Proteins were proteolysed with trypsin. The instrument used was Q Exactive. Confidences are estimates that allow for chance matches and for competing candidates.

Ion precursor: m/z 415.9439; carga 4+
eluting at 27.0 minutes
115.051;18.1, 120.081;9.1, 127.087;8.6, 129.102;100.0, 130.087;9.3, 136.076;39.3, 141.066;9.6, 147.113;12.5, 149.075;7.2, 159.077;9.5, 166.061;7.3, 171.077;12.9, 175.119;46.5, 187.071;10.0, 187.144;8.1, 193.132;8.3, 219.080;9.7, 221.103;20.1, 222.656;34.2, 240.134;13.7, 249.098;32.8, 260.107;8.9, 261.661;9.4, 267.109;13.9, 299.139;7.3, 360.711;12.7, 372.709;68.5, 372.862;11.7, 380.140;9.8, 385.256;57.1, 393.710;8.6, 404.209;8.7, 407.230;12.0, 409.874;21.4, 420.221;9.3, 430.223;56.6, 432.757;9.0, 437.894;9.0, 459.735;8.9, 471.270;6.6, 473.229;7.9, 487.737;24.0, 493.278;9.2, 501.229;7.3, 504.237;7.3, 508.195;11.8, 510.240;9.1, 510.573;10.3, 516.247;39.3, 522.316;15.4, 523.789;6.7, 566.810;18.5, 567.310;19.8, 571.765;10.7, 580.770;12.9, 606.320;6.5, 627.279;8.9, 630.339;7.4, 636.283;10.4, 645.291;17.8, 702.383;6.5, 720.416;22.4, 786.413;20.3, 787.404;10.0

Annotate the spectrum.
175.119: y1
222.656: y3^2
372.709: y6^2
430.223: y7^2
487.737: y8^2
516.247: y9^2
580.770: y10^2
645.291: y11^2
473.229: y12^3
115.051: b2
501.229: b5
571.765: y10-18^2
636.283: y11-18^2

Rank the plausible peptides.
1) GGEKEEGDDGQDLRR: 0.99

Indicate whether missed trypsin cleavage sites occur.
2 left uncut: after K4 and R14.

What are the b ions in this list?
b2 and b5.

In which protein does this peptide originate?
A-kinase anchor protein 13 (AKAP13, Q12802, Homo sapiens), residues 2481 to 2495 (shared; other genes: 1).

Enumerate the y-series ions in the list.
y1, y3, y6, y7, y8, y9, y10, y11 and y12.